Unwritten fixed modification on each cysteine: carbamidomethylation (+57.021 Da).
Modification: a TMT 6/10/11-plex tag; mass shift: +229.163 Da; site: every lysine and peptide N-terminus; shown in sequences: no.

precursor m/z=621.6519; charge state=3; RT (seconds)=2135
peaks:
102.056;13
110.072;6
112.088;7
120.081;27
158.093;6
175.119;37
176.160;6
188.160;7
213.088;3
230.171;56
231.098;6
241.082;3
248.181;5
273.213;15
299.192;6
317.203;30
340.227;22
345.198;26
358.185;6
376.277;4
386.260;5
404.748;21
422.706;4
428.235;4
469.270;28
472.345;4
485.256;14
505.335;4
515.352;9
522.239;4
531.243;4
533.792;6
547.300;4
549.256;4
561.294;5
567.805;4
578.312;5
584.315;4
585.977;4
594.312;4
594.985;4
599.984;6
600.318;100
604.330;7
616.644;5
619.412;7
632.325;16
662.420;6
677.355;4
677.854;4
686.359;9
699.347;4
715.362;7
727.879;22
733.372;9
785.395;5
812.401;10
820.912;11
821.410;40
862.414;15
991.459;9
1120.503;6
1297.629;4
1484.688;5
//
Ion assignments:
600.318 parent-CH4SO³⁺
230.171 tag ion
175.119 y1
317.203 a1
469.270 y5²⁺
120.081 F immonium
345.198 b1
340.227 y3²⁺
404.748 y4²⁺
632.325 b4-CH4SO
862.414 b6-CH4SO
485.256 b3-CH4SO
102.056 E immonium
686.359 y9²⁺
991.459 b7-CH4SO
515.352 y2-NH3
733.372 b5-CH4SO
112.088 R-NH3 immonium
1120.503 b8-CH4SO
533.792 y6²⁺
158.093 y1-NH3
662.420 y3-NH3
531.243 b3-H2O
549.256 b3
677.854 y9-NH3²⁺
677.355 y9-H2O²⁺
584.315 y7²⁺
428.235 b2-CH4SO
Match: DM[+15.9949]GFTEEEFKR
Estimated confidence: confident
Modified residues: oxidation on M2
Chemical formula: C76[13C]8H129N17[15N]2O26S
Explained intensity: 66%
Bonds covered: 9 of 10
Taxon: Mus musculus
Measured neutral mass: 1861.934 Da

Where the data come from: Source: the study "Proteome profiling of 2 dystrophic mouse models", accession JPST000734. The sample was sourced from Mus musculus. Experimental condition: strain: C57BL/6 background; material: tibialis anterior muscle; health: mixed: healthy and Duchenne muscular dystrophy models; time: 16 weeks of age; multiplexed genotypes: wild type, mdx, mdx52 (3 mice each); fraction: IEF fraction 41. Digest: trypsin. Which instrument and fragmentation? Q Exactive and HCD.